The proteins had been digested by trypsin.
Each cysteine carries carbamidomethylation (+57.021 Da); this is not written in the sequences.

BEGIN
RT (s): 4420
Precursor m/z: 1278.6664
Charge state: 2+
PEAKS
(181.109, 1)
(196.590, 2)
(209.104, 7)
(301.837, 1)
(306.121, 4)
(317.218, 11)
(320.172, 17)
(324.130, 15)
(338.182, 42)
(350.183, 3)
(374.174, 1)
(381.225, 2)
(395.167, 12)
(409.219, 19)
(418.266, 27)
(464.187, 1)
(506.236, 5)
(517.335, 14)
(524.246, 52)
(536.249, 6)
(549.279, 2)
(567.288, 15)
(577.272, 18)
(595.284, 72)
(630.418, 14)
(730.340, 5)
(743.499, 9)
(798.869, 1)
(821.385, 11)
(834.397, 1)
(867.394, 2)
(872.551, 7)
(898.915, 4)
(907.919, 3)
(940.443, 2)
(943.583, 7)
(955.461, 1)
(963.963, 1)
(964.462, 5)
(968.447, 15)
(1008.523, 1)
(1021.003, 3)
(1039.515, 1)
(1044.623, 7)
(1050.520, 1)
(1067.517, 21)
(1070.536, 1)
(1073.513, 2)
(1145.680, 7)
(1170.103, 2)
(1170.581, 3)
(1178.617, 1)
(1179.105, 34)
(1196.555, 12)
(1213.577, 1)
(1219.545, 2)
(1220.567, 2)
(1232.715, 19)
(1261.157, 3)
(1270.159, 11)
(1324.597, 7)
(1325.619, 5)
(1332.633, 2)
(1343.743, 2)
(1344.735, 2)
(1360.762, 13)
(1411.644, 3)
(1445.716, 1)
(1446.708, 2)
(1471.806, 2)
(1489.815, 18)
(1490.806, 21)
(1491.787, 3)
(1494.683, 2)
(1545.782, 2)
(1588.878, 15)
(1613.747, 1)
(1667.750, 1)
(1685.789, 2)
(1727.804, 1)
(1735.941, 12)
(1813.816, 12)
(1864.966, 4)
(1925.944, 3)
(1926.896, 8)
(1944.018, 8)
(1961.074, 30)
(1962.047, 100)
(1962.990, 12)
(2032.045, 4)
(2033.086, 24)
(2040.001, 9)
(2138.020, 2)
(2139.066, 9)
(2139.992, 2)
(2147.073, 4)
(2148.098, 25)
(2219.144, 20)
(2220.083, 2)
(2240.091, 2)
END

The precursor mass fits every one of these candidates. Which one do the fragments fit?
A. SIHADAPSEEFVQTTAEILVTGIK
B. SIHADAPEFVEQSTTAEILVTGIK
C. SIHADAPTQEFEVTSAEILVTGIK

(B)
In terms of matched b and y ions, the counts are 27 for A, 37 for B and 24 for C.

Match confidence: 0.99
Fragment matches: HA-CO internal at 181.109; HA internal at 209.104; y3 at 317.218; b3-H2O at 320.172; HAD internal at 324.130; b3 at 338.182; a4 at 381.225; HADA internal at 395.167; b4 at 409.219; y4 at 418.266; b5-H2O at 506.236; y5 at 517.335; b5 at 524.246; a6 at 567.288; b6-H2O at 577.272; b6 at 595.284; y6 at 630.418; PEFVEQ internal at 730.340; y7 at 743.499; b15-NH3 2+ at 798.869; b8 at 821.385; y8 at 872.551; b17-NH3 2+ at 898.915; y9 at 943.583; b18-NH3 2+ at 955.461; b18 2+ at 963.963; b9 at 968.447; y19-NH3 2+ at 1008.523; a10 at 1039.515; y10 at 1044.623; b10 at 1067.517; y11 at 1145.680; y22-NH3 2+ at 1170.103; y22 2+ at 1178.617; b11 at 1196.555; y12 at 1232.715; parent-NH3 2+ at 1270.159; b12 at 1324.597; y13-NH3 at 1343.743; y13 at 1360.762; b13 at 1411.644; y14-H2O at 1471.806; y14 at 1489.815; y14 13C at 1490.806; b14-H2O at 1494.683; y15 at 1588.878; b15 at 1613.747; b16-NH3 at 1667.750; y16 at 1735.941; b17 at 1813.816; y17 at 1864.966; b18 at 1926.896; y18-H2O at 1944.018; y18 at 1962.047; y19 at 2033.086; b19 at 2040.001; b20 at 2139.066; y20 at 2148.098; y21 at 2219.144; b21 at 2240.091